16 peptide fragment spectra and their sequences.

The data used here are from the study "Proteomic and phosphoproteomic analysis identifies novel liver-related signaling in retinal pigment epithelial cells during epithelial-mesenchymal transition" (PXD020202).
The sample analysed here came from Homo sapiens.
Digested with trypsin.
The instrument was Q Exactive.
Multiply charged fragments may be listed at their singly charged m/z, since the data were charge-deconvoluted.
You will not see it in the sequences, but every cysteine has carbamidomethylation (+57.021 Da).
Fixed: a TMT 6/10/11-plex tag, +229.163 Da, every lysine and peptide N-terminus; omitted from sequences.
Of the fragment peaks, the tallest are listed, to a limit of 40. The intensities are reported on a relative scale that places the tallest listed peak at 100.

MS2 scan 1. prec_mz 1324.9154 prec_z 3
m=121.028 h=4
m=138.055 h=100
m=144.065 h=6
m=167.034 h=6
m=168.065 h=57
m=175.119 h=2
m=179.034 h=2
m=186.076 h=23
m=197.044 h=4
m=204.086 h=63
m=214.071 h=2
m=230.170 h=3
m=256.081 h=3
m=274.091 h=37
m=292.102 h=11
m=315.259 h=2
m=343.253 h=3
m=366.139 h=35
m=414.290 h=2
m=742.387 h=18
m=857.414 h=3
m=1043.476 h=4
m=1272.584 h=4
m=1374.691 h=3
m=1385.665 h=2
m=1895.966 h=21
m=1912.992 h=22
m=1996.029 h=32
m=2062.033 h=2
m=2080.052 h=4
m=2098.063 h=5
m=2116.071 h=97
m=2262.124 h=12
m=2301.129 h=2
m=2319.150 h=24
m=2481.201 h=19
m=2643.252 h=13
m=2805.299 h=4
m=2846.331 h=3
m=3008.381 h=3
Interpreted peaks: 175.12 y(1), 742.39 y(5), 857.41 y(6), 1043.48 y(8), 1272.58 y(10), 1385.67 y(11), 343.25 b(1), 414.29 b(2), 315.26 a(1), 138.06 HexNAc fragment oxonium, 144.07 HexNAc fragment oxonium, 168.07 HexNAc-2H2O oxonium, 186.08 HexNAc-H2O oxonium, 204.09 HexNAc oxonium, 274.09 NeuAc-H2O oxonium, 292.10 NeuAc oxonium, 366.14 HexHexNAc oxonium, 1912.99 Y0, 2116.07 Y1, 2262.12 Y1+Fuc, 2319.15 Y2, 2481.20 Y3, 2643.25 Y4, 2805.30 Y5, 230.17 tag ion
Peptide call: LAN[+2059.7349]LTQGEDQYYLR
Match confidence: 0.90
Elemental formula: C161[13C]4H263N26[15N]O84
Error: +0.0 ppm
Share of listed intensity explained: 86%
Cleavages seen: 8 of 13
Organism: Homo sapiens
Residues whose order the peaks leave open: T5-Q6, G7-E8, Q10-L13

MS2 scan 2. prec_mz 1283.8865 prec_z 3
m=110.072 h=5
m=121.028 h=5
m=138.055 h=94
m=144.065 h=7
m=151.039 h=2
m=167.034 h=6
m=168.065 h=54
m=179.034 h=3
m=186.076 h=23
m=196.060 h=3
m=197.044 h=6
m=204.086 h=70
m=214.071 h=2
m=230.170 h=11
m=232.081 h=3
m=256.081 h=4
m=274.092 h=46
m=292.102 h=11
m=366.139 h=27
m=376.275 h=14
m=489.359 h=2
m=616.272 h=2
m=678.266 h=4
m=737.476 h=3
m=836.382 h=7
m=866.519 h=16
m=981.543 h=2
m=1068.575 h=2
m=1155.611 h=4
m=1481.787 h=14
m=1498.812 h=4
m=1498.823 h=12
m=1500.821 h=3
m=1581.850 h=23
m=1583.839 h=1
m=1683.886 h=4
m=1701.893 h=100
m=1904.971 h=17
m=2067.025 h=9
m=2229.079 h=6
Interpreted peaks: 376.28 y(1), 489.36 y(2), 737.48 y(4), 866.52 y(5), 981.54 y(6), 1068.58 y(7), 1155.61 y(8), 616.27 b(4)-NH3, 138.06 HexNAc fragment oxonium, 144.07 HexNAc fragment oxonium, 168.07 HexNAc-2H2O oxonium, 186.08 HexNAc-H2O oxonium, 204.09 HexNAc oxonium, 366.14 HexHexNAc oxonium, 1498.81 Y0, 1701.89 Y1, 1904.97 Y2, 2067.03 Y3, 2229.08 Y4, 230.17 tag ion
Peptide call: NSSDETFLK plus an N-glycan near 2351 Da; its composition is open
Match confidence: 0.90

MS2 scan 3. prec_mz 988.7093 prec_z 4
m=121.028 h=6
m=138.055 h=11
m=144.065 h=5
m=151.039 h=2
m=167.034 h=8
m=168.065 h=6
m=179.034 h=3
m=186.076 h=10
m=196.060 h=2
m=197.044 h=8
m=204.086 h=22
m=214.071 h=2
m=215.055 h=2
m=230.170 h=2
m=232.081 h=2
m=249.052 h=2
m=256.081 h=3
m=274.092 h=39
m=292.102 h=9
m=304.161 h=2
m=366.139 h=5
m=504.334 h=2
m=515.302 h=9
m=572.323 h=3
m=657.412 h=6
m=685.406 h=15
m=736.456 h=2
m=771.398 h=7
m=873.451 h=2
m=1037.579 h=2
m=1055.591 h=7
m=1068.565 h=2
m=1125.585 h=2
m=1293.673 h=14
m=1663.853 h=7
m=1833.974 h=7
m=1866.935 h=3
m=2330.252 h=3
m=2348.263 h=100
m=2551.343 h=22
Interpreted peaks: 304.16 y(2), 771.40 y(6), 1068.57 y(9), 1125.59 y(10), 1293.67 y(12), 1663.85 y(16), 1833.97 y(18), 515.30 b(3), 572.32 b(4), 685.41 b(5), 1055.59 b(9), 1037.58 b(9)-H2O, 657.41 a(5), 138.06 HexNAc fragment oxonium, 144.07 HexNAc fragment oxonium, 168.07 HexNAc-2H2O oxonium, 186.08 HexNAc-H2O oxonium, 204.09 HexNAc oxonium, 274.09 NeuAc-H2O oxonium, 292.10 NeuAc oxonium, 366.14 HexHexNAc oxonium, 2348.26 Y0, 2551.34 Y1, 230.17 tag ion
Peptide call: GLDGLPTTAPAGPSLPIQEER, carrying O-linked sugar of composition HexNAc2Hex2NeuAc3 (+1603.551 Da) at an undetermined site
Match confidence: 0.90

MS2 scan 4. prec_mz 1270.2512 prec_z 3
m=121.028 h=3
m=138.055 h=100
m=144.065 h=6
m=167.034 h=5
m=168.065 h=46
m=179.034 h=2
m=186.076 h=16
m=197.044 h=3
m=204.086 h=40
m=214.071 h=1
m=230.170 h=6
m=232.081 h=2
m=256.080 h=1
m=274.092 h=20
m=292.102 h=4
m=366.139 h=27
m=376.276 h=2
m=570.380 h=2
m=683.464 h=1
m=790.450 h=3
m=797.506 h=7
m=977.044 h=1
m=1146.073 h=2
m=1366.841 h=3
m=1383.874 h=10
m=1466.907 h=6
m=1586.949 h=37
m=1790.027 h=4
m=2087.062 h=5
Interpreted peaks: 376.28 y(1), 570.38 b(3), 683.46 b(4), 797.51 b(5), 138.06 HexNAc fragment oxonium, 144.07 HexNAc fragment oxonium, 168.07 HexNAc-2H2O oxonium, 186.08 HexNAc-H2O oxonium, 204.09 HexNAc oxonium, 274.09 NeuAc-H2O oxonium, 292.10 NeuAc oxonium, 366.14 HexHexNAc oxonium, 1383.87 Y0, 1586.95 Y1, 1790.03 Y2, 230.17 tag ion
Peptide call: LLNINPNK with an N-glycan of about 2425 Da, composition not settled
Match confidence: 0.90

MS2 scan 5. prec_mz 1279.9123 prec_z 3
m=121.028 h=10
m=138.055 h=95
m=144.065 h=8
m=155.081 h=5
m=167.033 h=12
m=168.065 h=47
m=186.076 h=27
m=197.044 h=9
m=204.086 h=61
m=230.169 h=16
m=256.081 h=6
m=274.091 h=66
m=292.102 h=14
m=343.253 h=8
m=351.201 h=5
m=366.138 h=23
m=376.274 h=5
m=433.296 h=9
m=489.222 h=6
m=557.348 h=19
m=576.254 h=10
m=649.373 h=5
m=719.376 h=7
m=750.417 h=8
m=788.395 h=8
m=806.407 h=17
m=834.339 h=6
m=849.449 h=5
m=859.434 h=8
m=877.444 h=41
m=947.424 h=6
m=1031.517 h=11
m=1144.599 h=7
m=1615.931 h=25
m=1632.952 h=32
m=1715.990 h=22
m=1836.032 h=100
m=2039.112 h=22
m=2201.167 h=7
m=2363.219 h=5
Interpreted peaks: 376.27 y(1), 433.30 y(2), 649.37 y(4), 750.42 y(5), 343.25 b(1), 557.35 b(3), 138.06 HexNAc fragment oxonium, 144.07 HexNAc fragment oxonium, 168.07 HexNAc-2H2O oxonium, 186.08 HexNAc-H2O oxonium, 204.09 HexNAc oxonium, 274.09 NeuAc-H2O oxonium, 292.10 NeuAc oxonium, 366.14 HexHexNAc oxonium, 1632.95 Y0, 1836.03 Y1, 2039.11 Y2, 2201.17 Y3, 2363.22 Y4, 230.17 tag ion
Peptide call: IVDVN[+2204.7724]LTSEGK
Match confidence: 0.90
Elemental formula: C150[13C]8H263N21[15N]2O84
Error: -1.9 ppm
Share of listed intensity explained: 72%
Cleavages seen: 6 of 10
Organism: Homo sapiens
Residues whose order the peaks leave open: V2-D3, V4-L6, S8-E9

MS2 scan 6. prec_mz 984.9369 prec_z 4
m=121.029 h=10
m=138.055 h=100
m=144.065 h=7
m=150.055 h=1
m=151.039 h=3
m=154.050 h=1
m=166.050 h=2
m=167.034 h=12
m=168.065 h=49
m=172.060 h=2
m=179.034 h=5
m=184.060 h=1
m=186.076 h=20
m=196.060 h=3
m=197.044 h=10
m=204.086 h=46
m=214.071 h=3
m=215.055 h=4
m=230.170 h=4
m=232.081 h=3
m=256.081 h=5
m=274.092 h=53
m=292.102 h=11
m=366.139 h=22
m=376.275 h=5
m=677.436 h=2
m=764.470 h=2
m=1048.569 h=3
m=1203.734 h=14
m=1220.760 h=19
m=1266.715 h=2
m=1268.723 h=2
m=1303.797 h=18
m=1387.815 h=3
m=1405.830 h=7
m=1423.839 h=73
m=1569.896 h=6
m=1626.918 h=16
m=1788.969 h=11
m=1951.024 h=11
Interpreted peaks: 376.28 y(1), 677.44 y(4), 764.47 y(5), 138.06 HexNAc fragment oxonium, 144.07 HexNAc fragment oxonium, 168.07 HexNAc-2H2O oxonium, 186.08 HexNAc-H2O oxonium, 204.09 HexNAc oxonium, 274.09 NeuAc-H2O oxonium, 292.10 NeuAc oxonium, 366.14 HexHexNAc oxonium, 1220.76 Y0, 1423.84 Y1, 1569.90 Y1+Fuc, 1626.92 Y2, 1788.97 Y3, 1951.02 Y4, 230.17 tag ion
Peptide call: LN[+2715.9626]SSTIK
Match confidence: 0.90
Elemental formula: C152[13C]8H268N18[15N]2O91
Error: +0.4 ppm
Share of listed intensity explained: 80%
Cleavages seen: 3 of 6
Organism: Homo sapiens
Residues whose order the peaks leave open: L1-N2, S4-I6

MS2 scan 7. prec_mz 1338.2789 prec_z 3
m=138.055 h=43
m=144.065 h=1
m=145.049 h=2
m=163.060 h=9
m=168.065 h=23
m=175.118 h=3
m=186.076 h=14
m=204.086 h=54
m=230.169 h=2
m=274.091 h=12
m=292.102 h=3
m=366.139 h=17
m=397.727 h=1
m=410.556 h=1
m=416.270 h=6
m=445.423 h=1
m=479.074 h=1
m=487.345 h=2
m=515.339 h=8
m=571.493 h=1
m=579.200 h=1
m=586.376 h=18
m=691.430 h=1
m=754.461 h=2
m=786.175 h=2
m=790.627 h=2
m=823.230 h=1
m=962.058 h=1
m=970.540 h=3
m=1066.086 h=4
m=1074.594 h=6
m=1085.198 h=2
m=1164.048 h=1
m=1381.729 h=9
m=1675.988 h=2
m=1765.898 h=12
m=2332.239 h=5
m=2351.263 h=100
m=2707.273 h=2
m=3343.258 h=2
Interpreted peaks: 175.12 y(1), 416.27 b(2), 515.34 b(3), 586.38 b(4), 754.46 b(6), 970.54 b(8), 487.35 a(3), 138.06 HexNAc fragment oxonium, 144.07 HexNAc fragment oxonium, 168.07 HexNAc-2H2O oxonium, 186.08 HexNAc-H2O oxonium, 204.09 HexNAc oxonium, 366.14 HexHexNAc oxonium, 1074.59 Y0++, 2351.26 Y1, 230.17 tag ion
Peptide call: SVVAPATDGGLNLTSTFLR plus an N-glycan near 1865 Da; its composition is open
Match confidence: 0.90

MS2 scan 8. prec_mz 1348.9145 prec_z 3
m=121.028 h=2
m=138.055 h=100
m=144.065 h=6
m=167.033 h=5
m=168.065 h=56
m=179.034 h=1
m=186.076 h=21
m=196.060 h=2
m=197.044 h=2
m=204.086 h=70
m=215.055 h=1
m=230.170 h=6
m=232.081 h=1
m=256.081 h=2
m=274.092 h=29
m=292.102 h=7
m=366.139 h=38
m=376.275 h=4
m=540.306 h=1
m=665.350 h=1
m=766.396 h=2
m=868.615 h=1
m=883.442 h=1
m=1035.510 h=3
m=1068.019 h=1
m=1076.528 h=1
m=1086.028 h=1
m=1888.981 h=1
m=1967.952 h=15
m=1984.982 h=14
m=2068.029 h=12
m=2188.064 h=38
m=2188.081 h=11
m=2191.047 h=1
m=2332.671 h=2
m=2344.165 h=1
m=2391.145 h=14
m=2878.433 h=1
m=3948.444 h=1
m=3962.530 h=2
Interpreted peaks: 376.28 y(1), 665.35 y(3), 766.40 y(4), 540.31 b(2), 138.06 HexNAc fragment oxonium, 144.07 HexNAc fragment oxonium, 168.07 HexNAc-2H2O oxonium, 186.08 HexNAc-H2O oxonium, 204.09 HexNAc oxonium, 274.09 NeuAc-H2O oxonium, 292.10 NeuAc oxonium, 366.14 HexHexNAc oxonium, 1984.98 Y0, 2188.06 Y1, 2391.15 Y2, 230.17 tag ion
Peptide call: YFFNLSSMTCEK with an N-glycan of about 2060 Da, composition not settled
Match confidence: 0.90

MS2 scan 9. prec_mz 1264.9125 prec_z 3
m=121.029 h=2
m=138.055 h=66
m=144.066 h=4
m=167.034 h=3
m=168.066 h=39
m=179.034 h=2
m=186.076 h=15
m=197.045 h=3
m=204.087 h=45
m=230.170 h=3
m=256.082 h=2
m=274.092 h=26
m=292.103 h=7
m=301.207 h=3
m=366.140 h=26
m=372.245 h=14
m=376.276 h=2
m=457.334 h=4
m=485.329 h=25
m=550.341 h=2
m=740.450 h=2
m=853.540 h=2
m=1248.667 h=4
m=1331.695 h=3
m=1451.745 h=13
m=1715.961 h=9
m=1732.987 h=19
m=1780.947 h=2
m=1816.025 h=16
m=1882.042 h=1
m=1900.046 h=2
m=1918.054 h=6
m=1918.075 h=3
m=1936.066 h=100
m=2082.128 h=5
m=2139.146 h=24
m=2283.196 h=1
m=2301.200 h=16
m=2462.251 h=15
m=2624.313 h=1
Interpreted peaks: 376.28 y(1), 550.34 y(3), 1248.67 y(10), 301.21 b(1), 372.25 b(2), 485.33 b(3), 740.45 b(6), 853.54 b(7), 457.33 a(3), 138.06 HexNAc fragment oxonium, 144.07 HexNAc fragment oxonium, 168.07 HexNAc-2H2O oxonium, 186.08 HexNAc-H2O oxonium, 204.09 HexNAc oxonium, 274.09 NeuAc-H2O oxonium, 292.10 NeuAc oxonium, 366.14 HexHexNAc oxonium, 1732.99 Y0, 1936.07 Y1, 2082.13 Y1+Fuc, 2139.15 Y2, 2301.20 Y3, 230.17 tag ion
Peptide call: AAIPSALDTN[+2059.7349]SSK
Match confidence: 0.90
Elemental formula: C148[13C]8H260N22[15N]2O82
Error: +0.9 ppm
Share of listed intensity explained: 84%
Cleavages seen: 7 of 12
Organism: Homo sapiens
Residues whose order the peaks leave open: P4-A6, D8-N10

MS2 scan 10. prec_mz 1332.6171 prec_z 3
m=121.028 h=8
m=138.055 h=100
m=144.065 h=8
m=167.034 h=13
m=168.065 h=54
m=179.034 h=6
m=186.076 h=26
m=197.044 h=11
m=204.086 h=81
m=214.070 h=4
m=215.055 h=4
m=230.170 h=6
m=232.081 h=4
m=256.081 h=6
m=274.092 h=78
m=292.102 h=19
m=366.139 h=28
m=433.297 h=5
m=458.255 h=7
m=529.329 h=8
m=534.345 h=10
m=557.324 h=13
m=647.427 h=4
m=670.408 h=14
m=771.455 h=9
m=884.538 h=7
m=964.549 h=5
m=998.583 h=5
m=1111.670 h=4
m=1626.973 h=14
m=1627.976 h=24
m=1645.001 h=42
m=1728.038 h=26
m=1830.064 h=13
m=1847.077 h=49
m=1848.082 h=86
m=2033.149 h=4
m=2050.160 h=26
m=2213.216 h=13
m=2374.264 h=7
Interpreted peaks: 433.30 y(2), 534.35 y(3), 647.43 y(4), 458.26 b(2), 557.32 b(3), 670.41 b(4), 771.46 b(5), 884.54 b(6), 998.58 b(7), 1111.67 b(8), 529.33 a(3), 138.06 HexNAc fragment oxonium, 144.07 HexNAc fragment oxonium, 168.07 HexNAc-2H2O oxonium, 186.08 HexNAc-H2O oxonium, 204.09 HexNAc oxonium, 274.09 NeuAc-H2O oxonium, 292.10 NeuAc oxonium, 366.14 HexHexNAc oxonium, 1645.00 Y0, 1848.08 Y1, 2213.22 Y3, 230.17 tag ion
Peptide call: NNVITLN[+2350.8304]ITGK
Match confidence: 0.90
Elemental formula: C157[13C]8H277N23[15N]2O86
Error: +0.4 ppm
Share of listed intensity explained: 74%
Cleavages seen: 8 of 10
Organism: Homo sapiens
Residues whose order the peaks leave open: N1-N2, G10-K11

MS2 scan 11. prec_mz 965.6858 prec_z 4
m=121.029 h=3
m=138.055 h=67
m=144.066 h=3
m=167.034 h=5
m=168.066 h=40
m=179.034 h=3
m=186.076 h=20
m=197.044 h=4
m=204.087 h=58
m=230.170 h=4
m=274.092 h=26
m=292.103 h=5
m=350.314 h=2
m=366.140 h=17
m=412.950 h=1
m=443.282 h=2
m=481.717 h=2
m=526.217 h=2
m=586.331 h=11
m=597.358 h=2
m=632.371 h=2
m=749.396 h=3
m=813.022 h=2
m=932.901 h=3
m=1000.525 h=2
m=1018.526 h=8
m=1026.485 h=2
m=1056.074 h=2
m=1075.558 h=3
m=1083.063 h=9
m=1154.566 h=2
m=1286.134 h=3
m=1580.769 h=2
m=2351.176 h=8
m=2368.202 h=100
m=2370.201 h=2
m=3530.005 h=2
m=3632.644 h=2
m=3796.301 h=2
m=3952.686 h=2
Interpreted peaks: 586.33 y(5), 749.40 y(6), 1154.57 y(10), 1580.77 y(14), 138.06 HexNAc fragment oxonium, 144.07 HexNAc fragment oxonium, 168.07 HexNAc-2H2O oxonium, 186.08 HexNAc-H2O oxonium, 204.09 HexNAc oxonium, 274.09 NeuAc-H2O oxonium, 292.10 NeuAc oxonium, 366.14 HexHexNAc oxonium, 1083.06 Y0++, 1286.13 Y2++, 2368.20 Y1, 230.17 tag ion
Peptide call: LNQTEPVAGNYYPVNTR, glycosylated (about 1695 Da of glycan, composition uncertain)
Match confidence: 0.90

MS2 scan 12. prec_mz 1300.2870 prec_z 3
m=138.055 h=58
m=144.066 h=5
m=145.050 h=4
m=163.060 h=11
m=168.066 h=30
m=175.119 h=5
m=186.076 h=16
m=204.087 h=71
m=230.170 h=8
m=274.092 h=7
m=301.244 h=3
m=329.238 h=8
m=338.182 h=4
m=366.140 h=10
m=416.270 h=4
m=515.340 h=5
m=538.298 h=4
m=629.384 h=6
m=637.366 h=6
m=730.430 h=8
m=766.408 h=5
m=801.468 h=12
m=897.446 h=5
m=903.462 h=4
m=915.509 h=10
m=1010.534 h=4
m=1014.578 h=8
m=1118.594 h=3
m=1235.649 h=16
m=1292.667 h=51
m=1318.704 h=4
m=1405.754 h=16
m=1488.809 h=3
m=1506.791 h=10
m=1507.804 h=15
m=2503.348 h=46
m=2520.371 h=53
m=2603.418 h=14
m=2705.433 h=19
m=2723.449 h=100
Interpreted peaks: 175.12 y(1), 338.18 y(2), 538.30 y(4), 637.37 y(5), 766.41 y(6), 897.45 y(7), 1010.53 y(8), 1235.65 y(10), 1292.67 y(11), 1405.75 y(12), 1506.79 y(13), 329.24 b(1), 416.27 b(2), 515.34 b(3), 629.38 b(4), 730.43 b(5), 801.47 b(6), 915.51 b(7), 1014.58 b(8), 301.24 a(1), 138.06 HexNAc fragment oxonium, 144.07 HexNAc fragment oxonium, 168.07 HexNAc-2H2O oxonium, 186.08 HexNAc-H2O oxonium, 204.09 HexNAc oxonium, 366.14 HexHexNAc oxonium, 2520.37 Y0, 2723.45 Y1, 230.17 tag ion, 1507.80 y(13) iso1
Peptide call: VSVNTAN[+1378.4757]VTLGPQLMEVTVYR
Match confidence: 0.90
Elemental formula: C160[13C]4H273N30[15N]O74S
Error: +0.4 ppm
Share of listed intensity explained: 83%
Cleavages seen: 18 of 20
Organism: Homo sapiens
Residues whose order the peaks leave open: P12-Q13, T18-V19

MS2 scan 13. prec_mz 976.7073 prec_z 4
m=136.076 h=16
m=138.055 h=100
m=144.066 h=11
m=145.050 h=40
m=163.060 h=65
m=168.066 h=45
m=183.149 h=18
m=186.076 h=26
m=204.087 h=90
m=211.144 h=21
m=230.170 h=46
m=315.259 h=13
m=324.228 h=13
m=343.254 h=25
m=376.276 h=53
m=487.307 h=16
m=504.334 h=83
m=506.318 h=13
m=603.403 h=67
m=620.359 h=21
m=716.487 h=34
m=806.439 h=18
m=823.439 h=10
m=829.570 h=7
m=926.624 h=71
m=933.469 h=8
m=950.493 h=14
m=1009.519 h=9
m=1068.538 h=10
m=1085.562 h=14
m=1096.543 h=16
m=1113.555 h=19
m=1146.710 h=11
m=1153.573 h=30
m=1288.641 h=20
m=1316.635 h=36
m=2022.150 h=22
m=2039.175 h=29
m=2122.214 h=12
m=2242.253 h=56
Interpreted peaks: 376.28 y(1), 504.33 y(2), 603.40 y(3), 716.49 y(4), 829.57 y(5), 926.62 y(6), 1146.71 y(8), 343.25 b(1), 506.32 b(2), 620.36 b(3), 806.44 b(4), 950.49 b(6), 1113.56 b(7), 487.31 y(2)-NH3, 933.47 b(6)-NH3, 315.26 a(1), 1085.56 a(7), 138.06 HexNAc fragment oxonium, 144.07 HexNAc fragment oxonium, 168.07 HexNAc-2H2O oxonium, 186.08 HexNAc-H2O oxonium, 204.09 HexNAc oxonium, 2039.18 Y0, 2242.25 Y1, 183.15 internal PL-CO, 211.14 internal PL, 324.23 internal PLL, 136.08 immonium Y, 230.17 tag ion
Peptide call: IYN[+1864.6342]WSGYPLLVQK
Match confidence: 0.90
Elemental formula: C163[13C]8H269N21[15N]2O78
Error: +0.1 ppm
Share of listed intensity explained: 78%
Cleavages seen: 12 of 12
Organism: Homo sapiens
Residues whose order the peaks leave open: none

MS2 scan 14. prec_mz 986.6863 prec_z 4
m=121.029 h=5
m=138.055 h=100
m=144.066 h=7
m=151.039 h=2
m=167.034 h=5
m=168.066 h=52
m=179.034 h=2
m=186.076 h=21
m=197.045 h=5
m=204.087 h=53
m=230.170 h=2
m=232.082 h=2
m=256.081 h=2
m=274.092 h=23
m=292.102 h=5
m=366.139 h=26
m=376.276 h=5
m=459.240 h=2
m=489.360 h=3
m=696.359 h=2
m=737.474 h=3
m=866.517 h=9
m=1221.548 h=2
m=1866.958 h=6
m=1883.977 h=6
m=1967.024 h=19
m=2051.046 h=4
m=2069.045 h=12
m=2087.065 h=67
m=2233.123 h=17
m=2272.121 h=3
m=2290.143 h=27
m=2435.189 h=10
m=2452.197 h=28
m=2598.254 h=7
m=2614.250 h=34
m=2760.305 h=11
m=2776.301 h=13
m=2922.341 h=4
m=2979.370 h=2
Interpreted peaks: 376.28 y(1), 489.36 y(2), 737.47 y(4), 866.52 y(5), 459.24 b(2), 138.06 HexNAc fragment oxonium, 144.07 HexNAc fragment oxonium, 168.07 HexNAc-2H2O oxonium, 186.08 HexNAc-H2O oxonium, 204.09 HexNAc oxonium, 274.09 NeuAc-H2O oxonium, 292.10 NeuAc oxonium, 366.14 HexHexNAc oxonium, 696.36 Y1+++, 1883.98 Y0, 2087.07 Y1, 2233.12 Y1+Fuc, 2290.14 Y2, 2452.20 Y3, 2614.25 Y4, 2776.30 Y5, 230.17 tag ion
Peptide call: NDRN[+2059.7349]SSDETFLK
Match confidence: 0.90
Elemental formula: C153[13C]8H261N25[15N]2O85
Error: +0.5 ppm
Share of listed intensity explained: 83%
Cleavages seen: 5 of 11
Organism: Homo sapiens
Residues whose order the peaks leave open: N1-D2, R3-D7, T9-F10

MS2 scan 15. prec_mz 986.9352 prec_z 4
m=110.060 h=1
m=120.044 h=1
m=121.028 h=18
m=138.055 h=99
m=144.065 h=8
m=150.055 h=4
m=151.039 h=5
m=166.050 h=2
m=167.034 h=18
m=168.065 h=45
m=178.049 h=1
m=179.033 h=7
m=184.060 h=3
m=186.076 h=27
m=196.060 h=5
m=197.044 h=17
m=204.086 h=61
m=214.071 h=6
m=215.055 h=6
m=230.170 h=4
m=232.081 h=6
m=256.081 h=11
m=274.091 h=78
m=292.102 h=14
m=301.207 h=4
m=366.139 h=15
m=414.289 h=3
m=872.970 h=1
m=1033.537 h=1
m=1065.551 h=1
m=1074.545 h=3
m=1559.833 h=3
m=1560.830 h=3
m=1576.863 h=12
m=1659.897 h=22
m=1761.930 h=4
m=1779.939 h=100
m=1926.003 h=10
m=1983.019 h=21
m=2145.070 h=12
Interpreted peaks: 301.21 b(1), 414.29 b(2), 1033.54 b(8), 138.06 HexNAc fragment oxonium, 144.07 HexNAc fragment oxonium, 168.07 HexNAc-2H2O oxonium, 186.08 HexNAc-H2O oxonium, 204.09 HexNAc oxonium, 274.09 NeuAc-H2O oxonium, 292.10 NeuAc oxonium, 366.14 HexHexNAc oxonium, 1576.86 Y0, 1779.94 Y1, 1926.00 Y1+Fuc, 1983.02 Y2, 2145.07 Y3, 230.17 tag ion
Peptide call: ALGFENATQALGR carrying about 2368 Da of N-glycan of unsettled composition
Match confidence: 0.90

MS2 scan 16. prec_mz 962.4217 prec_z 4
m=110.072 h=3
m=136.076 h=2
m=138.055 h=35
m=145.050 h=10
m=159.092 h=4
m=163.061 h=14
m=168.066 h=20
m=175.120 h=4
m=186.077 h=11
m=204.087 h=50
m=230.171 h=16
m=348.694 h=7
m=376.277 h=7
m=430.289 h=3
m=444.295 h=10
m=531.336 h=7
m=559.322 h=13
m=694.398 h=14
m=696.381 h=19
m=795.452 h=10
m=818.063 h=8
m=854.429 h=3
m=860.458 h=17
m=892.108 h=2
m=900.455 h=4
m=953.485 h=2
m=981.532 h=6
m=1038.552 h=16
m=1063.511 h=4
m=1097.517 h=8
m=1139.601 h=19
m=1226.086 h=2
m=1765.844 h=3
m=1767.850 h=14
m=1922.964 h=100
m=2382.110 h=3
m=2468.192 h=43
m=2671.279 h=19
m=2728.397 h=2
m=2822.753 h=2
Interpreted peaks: 175.12 y(1), 444.30 y(4), 559.32 y(5), 696.38 y(6), 348.69 y(6)++, 795.45 y(7), 981.53 y(8), 1038.55 y(9), 1139.60 y(10), 430.29 b(2), 531.34 b(3), 694.40 b(4), 854.43 b(5), 1097.52 b(7), 138.06 HexNAc fragment oxonium, 168.07 HexNAc-2H2O oxonium, 186.08 HexNAc-H2O oxonium, 204.09 HexNAc oxonium, 2468.19 Y0, 2671.28 Y1, 110.07 immonium H, 136.08 immonium Y, 159.09 immonium W, 230.17 tag ion
Peptide call: VTTYCN[+1378.4757]ETMTGWVHDVLGR
Match confidence: 0.90
Elemental formula: C156[13C]4H253N30[15N]O73S2
Error: -0.2 ppm
Share of listed intensity explained: 64%
Cleavages seen: 13 of 18
Organism: Homo sapiens
Residues whose order the peaks leave open: V1-T2, N6-E7, T8-M9, V16-G18